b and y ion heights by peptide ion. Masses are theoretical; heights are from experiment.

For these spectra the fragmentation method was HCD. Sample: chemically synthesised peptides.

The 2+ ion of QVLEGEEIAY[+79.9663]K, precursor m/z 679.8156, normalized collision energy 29
147.113 , 17 [y1]
228.134 , 38 [b2]
341.218 , 10 [b3]
390.142 , 28 [y2]
461.180 , 50 [y3]
470.261 , 2 [b4]
509.710 , 3 [y8++]
566.252 , 11 [y9++]
574.264 , 24 [y4]
703.306 , 17 [y5]
785.368 , 2 [b7]
832.349 , 12 [y6]
889.370 , 96 [y7]
1018.413 , 40 [y8]
1131.497 , 100 [y9]
1230.565 , 7 [y10]

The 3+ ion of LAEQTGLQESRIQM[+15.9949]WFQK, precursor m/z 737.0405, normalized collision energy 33
147.113 , 23 [y1]
185.128 , 100 [b2]
275.171 , 30 [y2]
314.171 , 23 [b3]
422.240 , 36 [y3]
442.230 , 5 [b4]
543.277 , 4 [b5]
576.803 , 2 [y8++]
600.299 , 3 [b6]
608.319 , 20 [y4]
620.319 , 17 [y9++]
684.840 , 17 [y10++]
713.383 , 1 [b7]
748.869 , 34 [y11++]
755.354 , 8 [y5]
801.401 , 2 [b14++]
805.411 , 12 [y12++]
833.922 , 55 [y13++]
883.413 , 7 [y6]
884.446 , 57 [y14++]
948.475 , 23 [y15++]
996.497 , 7 [y7]
1012.997 , 24 [y16++]
1048.515 , 18 [y17++]
1152.598 , 1 [y8]
1213.617 , 1 [b11]
1239.630 , 6 [y9]
1368.673 , 4 [y10]
1496.731 , 3 [y11]
1666.837 , 1 [y13]

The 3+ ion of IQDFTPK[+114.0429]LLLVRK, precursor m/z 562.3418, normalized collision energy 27
147.113 , 5 [y1]
242.150 , 17 [b2]
303.214 , 3 [y2]
357.177 , 5 [b3]
402.282 , 3 [y3]
515.366 , 8 [y4]
540.866 , 31 [y8++]
591.390 , 15 [y9++]
605.293 , 2 [b5]
628.450 , 8 [y5]
664.924 , 17 [y10++]
722.438 , 100 [y11++]
741.535 , 6 [y6]
786.467 , 34 [y12++]
1080.725 , 9 [y8]

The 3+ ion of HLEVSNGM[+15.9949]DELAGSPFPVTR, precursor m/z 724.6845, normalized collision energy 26
175.119 , 2 [y1]
236.648 , 2 [y4++]
251.150 , 5 [b2]
276.167 , 4 [y2]
358.708 , 21 [y6++]
369.182 , 2 [b7++]
375.235 , 1 [y3]
380.193 , 5 [b3]
402.224 , 5 [y7++]
442.700 , 6 [b8++]
472.288 , 27 [y4]
479.261 , 19 [b4]
500.214 , 15 [b9++]
522.795 , 2 [y10++]
564.735 , 42 [b10++]
566.293 , 8 [b5]
619.356 , 5 [y5]
621.277 , 22 [b11++]
656.796 , 11 [b12++]
680.336 , 10 [b6]
685.306 , 6 [b13++]
716.409 , 95 [y6]
728.822 , 4 [b14++]
737.358 , 9 [b7]
803.441 , 20 [y7]
860.462 , 100 [y8]
884.393 , 20 [b8]
931.500 , 60 [y9]
999.420 , 13 [b9]
1044.584 , 16 [y10]
1128.463 , 56 [b10]
1173.626 , 1 [y11]
1241.547 , 15 [b11]
1288.653 , 2 [y12]
1312.584 , 5 [b12]
1369.605 , 3 [b13]
1456.637 , 6 [b14]